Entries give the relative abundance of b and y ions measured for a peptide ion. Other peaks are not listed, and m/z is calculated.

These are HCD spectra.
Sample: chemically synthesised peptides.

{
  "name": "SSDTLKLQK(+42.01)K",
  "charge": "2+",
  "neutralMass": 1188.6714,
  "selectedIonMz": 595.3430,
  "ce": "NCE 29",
  "mz": [147.113,175.071,290.098,317.218,343.732,391.146,400.274,445.277,450.797,504.230,508.311,551.827,558.361,632.325,686.456,745.409,799.540,873.468,900.588,1015.615,1043.573],
  "y": [749,280,180,629,40,609,40,380,759,240,889,669,999,60,989,300,559,270,290,380,310],
  "label": ["y1","b2","b3","y2","y5^2","b4","y6^2","y3","y7^2","b5","y8^2","y9^2","y4","b6","y5","b7","y6","b8","y7","y8","b9"]
}

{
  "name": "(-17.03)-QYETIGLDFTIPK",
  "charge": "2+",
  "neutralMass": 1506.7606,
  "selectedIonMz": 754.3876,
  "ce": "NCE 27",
  "mz": [147.113,244.166,275.103,357.250,404.145,458.297,505.193,605.366,618.277,675.298,720.393,788.383,833.477,890.498,1003.582,1104.630],
  "y": [80,679,80,60,100,40,310,50,130,210,160,80,90,999,130,30],
  "label": ["y1","y2","b2","y3","b3","y4","b4","y5","b5","b6","y6","b7","y7","y8","y9","y10"]
}

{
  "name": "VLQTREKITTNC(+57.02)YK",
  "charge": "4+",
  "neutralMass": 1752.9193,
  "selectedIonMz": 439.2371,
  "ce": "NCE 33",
  "mz": [147.113,213.160,310.176,343.152,393.676,450.218,470.207,471.910,514.266,514.596,552.291,584.250,642.867,656.838,685.297,707.361,771.391,786.345,899.429],
  "y": [290,120,300,20,50,20,320,50,40,230,619,370,20,60,589,569,400,999,160],
  "label": ["y1","b2","y2","y5^2","y6^2","y7^2","y3","y11^3","y8^2","y12^3","y13^3","y4","b11^2","y10^2","y5","y11^2","y12^2","y6","y7"]
}

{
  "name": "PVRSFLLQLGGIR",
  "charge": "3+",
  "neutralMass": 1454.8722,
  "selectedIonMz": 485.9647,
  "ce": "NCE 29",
  "mz": [175.119,197.128,258.169,288.203,294.169,322.198,345.224,350.711,353.230,378.740,402.246,407.253,471.282,515.330,527.824,587.330,630.383,643.389,679.917,700.414,756.473,813.498,941.557],
  "y": [150,60,50,30,100,40,110,270,20,30,999,150,330,969,20,180,50,529,30,759,110,430,230],
  "label": ["y1","b2","y5^2","y2","b5^2","y6^2","y3","b6^2","b3","y7^2","y4","b7^2","b8^2","y5","b9^2","b5","y11^2","y6","y12^2","b6","y7","b7","b8"]
}

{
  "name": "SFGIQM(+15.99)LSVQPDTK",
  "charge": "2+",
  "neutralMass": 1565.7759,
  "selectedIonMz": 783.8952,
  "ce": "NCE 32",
  "mz": [147.113,235.108,248.160,292.129,363.187,405.213,460.240,533.272,588.299,680.307,687.367,774.399,887.483,1034.519,1162.577,1332.683],
  "y": [50,190,320,450,60,50,999,20,110,30,100,400,230,160,110,60],
  "label": ["y1","b2","y2","b3","y3","b4","y4","b5","y5","b6","y6","y7","y8","y9","y10","y12"]
}

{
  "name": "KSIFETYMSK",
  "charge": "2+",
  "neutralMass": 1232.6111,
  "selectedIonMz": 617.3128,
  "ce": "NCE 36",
  "mz": [147.113,216.134,234.145,329.218,365.185,476.287,528.249,605.329,629.296,706.377,758.339,869.440,905.407,1000.481,1018.491,1087.513,1105.523],
  "y": [791,541,999,125,708,83,375,83,416,42,250,167,541,42,208,83,375],
  "label": ["y1","b2","y2","b3","y3","b4","y4","b5","y5","b6","y6","b7","y7","b8","y8","b9","y9"]
}

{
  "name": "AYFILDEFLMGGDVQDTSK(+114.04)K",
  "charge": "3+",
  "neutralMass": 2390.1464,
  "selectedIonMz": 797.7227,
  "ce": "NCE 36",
  "mz": [147.113,235.108,382.176,389.251,476.283,495.260,577.330,692.357,820.416,919.484,1034.511,1091.533,1148.554,1279.595,1392.679],
  "y": [90,999,509,240,360,100,400,340,390,200,200,260,879,649,120],
  "label": ["y1","b2","b3","y2","y3","b4","y4","y5","y6","y7","y8","y9","y10","y11","y12"]
}